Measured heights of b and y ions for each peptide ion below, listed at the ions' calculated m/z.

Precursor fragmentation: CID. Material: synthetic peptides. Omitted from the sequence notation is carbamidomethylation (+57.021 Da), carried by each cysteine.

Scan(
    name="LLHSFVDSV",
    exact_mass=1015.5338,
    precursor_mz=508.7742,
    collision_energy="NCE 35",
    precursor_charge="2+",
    ions=[(903.457, 0.9, "y8"), (899.462, 66.5, "b8"), (812.430, 86.0, "b7"), (790.373, 4.0, "y7"), (697.403, 100.0, "b6"), (653.314, 4.6, "y6"), (598.335, 18.2, "b5"), (566.282, 4.2, "y5"), (452.232, 1.4, "y8^2"), (450.235, 83.7, "b8^2"), (419.214, 6.2, "y4"), (406.719, 11.0, "b7^2"), (364.234, 10.0, "b3"), (349.205, 2.8, "b6^2"), (320.145, 24.6, "y3"), (227.175, 3.5, "b2"), (226.137, 0.1, "b4^2"), (205.118, 40.3, "y2")]
)

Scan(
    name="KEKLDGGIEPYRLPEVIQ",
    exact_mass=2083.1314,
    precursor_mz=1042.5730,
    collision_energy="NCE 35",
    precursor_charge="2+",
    ions=[(1017.573, 1.7, "y8"), (978.525, 12.3, "y17^2"), (970.520, 23.1, "b9"), (969.538, 100.0, "b17^2"), (914.004, 10.4, "y16^2"), (912.996, 36.5, "b16^2"), (863.462, 10.6, "b15^2"), (854.509, 5.2, "y7"), (849.957, 1.4, "y15^2"), (841.478, 8.7, "b8"), (798.941, 2.4, "b14^2"), (750.414, 1.2, "b13^2"), (735.901, 0.1, "y13^2"), (728.394, 1.7, "b7"), (707.390, 1.5, "y12^2"), (698.408, 2.3, "y6"), (693.872, 0.6, "b12^2"), (671.372, 1.1, "b6"), (622.338, 0.3, "y10^2"), (614.351, 15.3, "b5"), (585.324, 4.4, "y5"), (534.290, 0.3, "b10^2"), (499.324, 1.7, "b4"), (488.271, 0.4, "y4"), (386.240, 1.0, "b3"), (359.229, 0.5, "y3")]
)

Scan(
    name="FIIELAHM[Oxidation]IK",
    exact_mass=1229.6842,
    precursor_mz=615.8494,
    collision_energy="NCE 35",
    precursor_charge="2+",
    ions=[(1084.586, 29.0, "b9"), (1083.623, 2.9, "y9"), (971.502, 36.0, "b8"), (970.539, 78.4, "y8"), (857.455, 57.8, "y7"), (824.466, 21.8, "b7"), (728.412, 59.5, "y6"), (687.408, 15.9, "b6"), (544.291, 55.6, "y4"), (542.797, 2.4, "b9^2"), (542.315, 8.2, "y9^2"), (503.286, 28.6, "b4"), (486.255, 25.0, "b8^2"), (485.773, 100.0, "y8^2"), (429.231, 6.0, "y7^2"), (407.232, 26.5, "y3"), (374.244, 11.5, "b3"), (364.710, 3.2, "y6^2"), (308.168, 0.5, "y5^2"), (261.160, 34.9, "b2"), (260.197, 4.1, "y2")]
)

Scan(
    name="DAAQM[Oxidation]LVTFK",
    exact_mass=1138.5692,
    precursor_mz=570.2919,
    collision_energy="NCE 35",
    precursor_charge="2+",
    ions=[(1024.550, 0.1, "y9"), (993.471, 8.6, "b9"), (953.512, 13.1, "y8"), (882.475, 22.7, "y7"), (846.403, 11.0, "b8"), (754.417, 30.2, "y6"), (745.355, 56.0, "b7"), (646.286, 15.0, "b6"), (607.381, 15.3, "y5"), (533.202, 8.4, "b5"), (512.778, 4.8, "y9^2"), (494.297, 26.3, "y4"), (477.260, 86.0, "y8^2"), (441.741, 18.6, "y7^2"), (395.229, 100.0, "y3"), (386.167, 3.6, "b4"), (304.194, 0.1, "y5^2"), (294.181, 13.5, "y2"), (258.108, 8.5, "b3"), (187.071, 7.4, "b2")]
)

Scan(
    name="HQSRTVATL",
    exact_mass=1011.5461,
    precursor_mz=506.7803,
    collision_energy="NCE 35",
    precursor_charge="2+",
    ions=[(881.459, 2.3, "b8"), (875.495, 29.2, "y8"), (780.411, 13.7, "b7"), (747.436, 40.2, "y7"), (709.374, 6.0, "b6"), (660.404, 3.2, "y6"), (610.306, 1.9, "b5"), (441.233, 100.0, "b8^2"), (438.251, 2.9, "y8^2"), (403.255, 1.0, "y4"), (390.709, 26.7, "b7^2"), (374.222, 1.0, "y7^2"), (355.191, 10.6, "b6^2"), (353.157, 0.6, "b3"), (305.656, 1.2, "b5^2"), (304.187, 1.2, "y3"), (266.125, 10.8, "b2"), (255.133, 0.7, "b4^2"), (233.150, 7.4, "y2")]
)

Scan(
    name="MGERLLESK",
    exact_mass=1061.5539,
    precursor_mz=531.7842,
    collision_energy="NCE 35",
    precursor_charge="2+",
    ions=[(931.521, 3.4, "y8"), (916.456, 13.2, "b8"), (874.499, 0.8, "y7"), (829.424, 100.0, "b7"), (745.457, 3.3, "y6"), (700.381, 16.4, "b6"), (589.356, 2.0, "y5"), (587.297, 3.2, "b5"), (476.271, 2.5, "y4"), (474.213, 4.6, "b4"), (466.264, 2.3, "y8^2"), (458.731, 1.3, "b8^2"), (437.753, 0.8, "y7^2"), (415.215, 0.5, "b7^2"), (373.232, 2.1, "y6^2"), (363.187, 2.5, "y3"), (318.112, 1.3, "b3"), (294.152, 0.1, "b5^2"), (237.610, 0.1, "b4^2"), (234.145, 38.5, "y2"), (189.069, 0.7, "b2")]
)